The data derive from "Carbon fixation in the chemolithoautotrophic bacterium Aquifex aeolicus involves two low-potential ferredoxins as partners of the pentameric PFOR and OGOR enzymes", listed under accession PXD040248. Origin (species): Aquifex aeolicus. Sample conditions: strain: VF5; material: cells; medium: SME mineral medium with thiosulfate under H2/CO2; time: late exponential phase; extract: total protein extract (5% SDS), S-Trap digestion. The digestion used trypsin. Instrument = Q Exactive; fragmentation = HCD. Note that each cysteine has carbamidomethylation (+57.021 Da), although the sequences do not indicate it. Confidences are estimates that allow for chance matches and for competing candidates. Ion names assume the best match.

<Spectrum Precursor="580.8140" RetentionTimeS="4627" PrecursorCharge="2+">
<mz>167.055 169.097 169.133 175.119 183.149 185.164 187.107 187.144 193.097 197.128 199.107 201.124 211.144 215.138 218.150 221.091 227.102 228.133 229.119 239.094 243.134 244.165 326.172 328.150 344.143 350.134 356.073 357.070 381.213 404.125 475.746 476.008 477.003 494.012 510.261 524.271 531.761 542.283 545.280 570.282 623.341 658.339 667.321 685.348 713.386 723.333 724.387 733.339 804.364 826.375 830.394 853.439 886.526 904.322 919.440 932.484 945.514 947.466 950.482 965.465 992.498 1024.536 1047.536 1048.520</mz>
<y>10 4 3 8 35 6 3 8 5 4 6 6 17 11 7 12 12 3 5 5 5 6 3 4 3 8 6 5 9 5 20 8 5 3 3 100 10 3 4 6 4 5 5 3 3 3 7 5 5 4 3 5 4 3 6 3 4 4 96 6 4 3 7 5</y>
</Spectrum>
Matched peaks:
  218.150 y2
  381.213 y3
  510.261 y4
  623.341 y5
  724.387 y6
  950.482 y8
  475.746 y8^2
  1047.536 y9
  524.271 y9^2
  211.144 b2
  201.124 y2-17
  183.149 a2
  187.144 int. TL-28
  197.128 int. TL-18
  199.107 int. PE-28
  215.138 int. TL
  227.102 int. PE
  243.134 int. LE
  328.150 int. PET
  570.282 int. PETLE
  733.339 int. PETLEY
Best hit: LPPETLEYAK (prob. 99%)
Elemental formula: C54H85N11O17; Monoisotopic mass: 1159.6125 Da; Error: +0.8 ppm; Matched intensity: 64%; Bonds covered: 7 of 9; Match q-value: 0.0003